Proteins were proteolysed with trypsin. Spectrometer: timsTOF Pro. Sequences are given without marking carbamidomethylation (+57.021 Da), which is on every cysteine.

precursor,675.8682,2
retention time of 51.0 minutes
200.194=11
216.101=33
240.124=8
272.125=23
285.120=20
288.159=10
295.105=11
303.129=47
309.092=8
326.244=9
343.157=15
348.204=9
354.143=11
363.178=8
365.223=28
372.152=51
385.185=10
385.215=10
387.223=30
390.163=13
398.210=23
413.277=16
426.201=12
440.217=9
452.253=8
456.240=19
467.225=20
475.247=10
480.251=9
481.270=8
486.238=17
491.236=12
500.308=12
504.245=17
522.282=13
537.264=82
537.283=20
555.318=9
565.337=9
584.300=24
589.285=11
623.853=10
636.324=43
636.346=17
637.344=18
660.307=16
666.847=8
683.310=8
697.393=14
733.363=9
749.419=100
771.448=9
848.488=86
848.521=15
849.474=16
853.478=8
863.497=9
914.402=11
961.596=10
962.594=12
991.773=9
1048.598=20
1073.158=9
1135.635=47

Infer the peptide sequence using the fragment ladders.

Precursor at m/z 675.8682 and 2+, hence neutral mass 1349.722 Da.

y ions read from the C-terminal end; the starting point is water plus a proton (19.018):
y? 365.223: +346.205 = a stretch that the mass alone does not identify
y? 480.251: +115.028 = D
y? 537.264: +57.013 = G
y? 636.346: +99.082 = V
y? 749.419: +113.073 = L/I
y? 848.488: +99.069 = V
y? 1048.598: +200.110 = a gap that could be L/I + S, or T + V
y? 1135.635: +87.037 = S
Last y ion to MH+: 215.09 = a gap that could be N + T, or Q + S

The b ladder begins at 1.007 (a proton) and is read from the N-terminus:
b2 216.101: +215.094 = a gap that could be N + T, or Q + S
b3 303.129: +87.028 = S
b4 390.163: +87.034 = S

From b 390.163, y 848.488 and the neutral mass: 113.09 = L/I

That gives (215.094 Da)SSLVLVGD(346.205 Da); these steps do not settle the rest. I and L are not distinguished.

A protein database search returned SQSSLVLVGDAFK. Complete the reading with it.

- SQ: calculated 215.091, observed 215.094
- AFK: calculated 346.200, observed 346.205
The peptide's calculated mass is 1349.719 Da.

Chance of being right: 99%
Peak identities:
216.101,b_2
272.125,internal VGD
285.120,b_3-H2O
303.129,b_3
326.244,internal LVL
365.223,y_3
372.152,b_4-H2O
387.223,internal SSLV
390.163,b_4
413.277,internal SLVL
480.251,y_4
537.264,y_5
584.300,b_6-H2O
636.346,y_6
697.393,b_7-H2O
749.419,y_7
848.488,y_8
853.478,b_9-H2O
1048.598,y_10
1135.635,y_11